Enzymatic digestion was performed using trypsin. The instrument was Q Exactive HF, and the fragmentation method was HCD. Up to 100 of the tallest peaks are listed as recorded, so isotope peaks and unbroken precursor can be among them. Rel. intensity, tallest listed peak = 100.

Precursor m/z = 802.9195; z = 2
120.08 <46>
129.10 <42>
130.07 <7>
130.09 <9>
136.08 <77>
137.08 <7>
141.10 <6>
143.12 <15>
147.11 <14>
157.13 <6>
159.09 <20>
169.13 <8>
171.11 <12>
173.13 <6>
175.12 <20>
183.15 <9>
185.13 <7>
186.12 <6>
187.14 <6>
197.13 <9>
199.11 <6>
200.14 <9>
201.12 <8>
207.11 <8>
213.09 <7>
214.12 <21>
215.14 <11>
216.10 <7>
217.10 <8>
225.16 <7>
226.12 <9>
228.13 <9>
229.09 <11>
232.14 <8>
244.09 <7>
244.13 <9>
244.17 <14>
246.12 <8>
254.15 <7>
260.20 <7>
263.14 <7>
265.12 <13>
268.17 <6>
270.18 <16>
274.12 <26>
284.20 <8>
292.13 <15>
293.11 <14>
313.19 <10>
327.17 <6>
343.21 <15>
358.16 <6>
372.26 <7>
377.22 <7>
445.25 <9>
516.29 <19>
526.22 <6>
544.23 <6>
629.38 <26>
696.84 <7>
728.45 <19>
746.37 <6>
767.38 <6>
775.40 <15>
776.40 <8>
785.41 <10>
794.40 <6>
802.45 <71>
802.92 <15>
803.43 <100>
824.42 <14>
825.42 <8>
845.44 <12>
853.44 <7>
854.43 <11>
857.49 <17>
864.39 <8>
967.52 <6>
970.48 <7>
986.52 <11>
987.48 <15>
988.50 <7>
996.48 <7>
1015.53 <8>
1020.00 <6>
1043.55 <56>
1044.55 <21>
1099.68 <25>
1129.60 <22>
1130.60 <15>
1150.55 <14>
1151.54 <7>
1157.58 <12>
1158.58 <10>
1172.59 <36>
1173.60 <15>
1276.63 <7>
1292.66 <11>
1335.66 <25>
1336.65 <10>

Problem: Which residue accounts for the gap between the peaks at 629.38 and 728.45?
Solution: Here the gap is 99.07, a match for valine (V) with its residue mass of 99.07.

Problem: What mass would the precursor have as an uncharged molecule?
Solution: Taking the proton mass 1.00728 off the m/z and then multiplying by 2 gives 1603.824 Da.

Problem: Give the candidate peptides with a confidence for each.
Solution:
  LGVYEGEEVLANVGR	0.99

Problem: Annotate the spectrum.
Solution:
- y1 +R, 175.12
- y2 +G, 232.14
- y4 +NV, 445.25
- y5 +A, 516.29
- y6 +L, 629.38
- y7 +V, 728.45
- y8 +E, 857.49
- y9 +E, 986.52
- y10 +G, 1043.55
- y11 +E, 1172.59
- y12 +Y, 1335.66
- y14^2 +GV, 746.37
- b2 +LG, 171.11
- b3 +V, 270.18
- a2, 143.12
- precursor-17^2, 794.40
- precursor^2, 802.92
- int VLA, 284.20
- int EEV, 358.16
- imm(Y), 136.08
- imm(Y) iso1, 137.08
- y10 iso1, 1044.55
- y11 iso1, 1173.60
- y12 iso1, 1336.65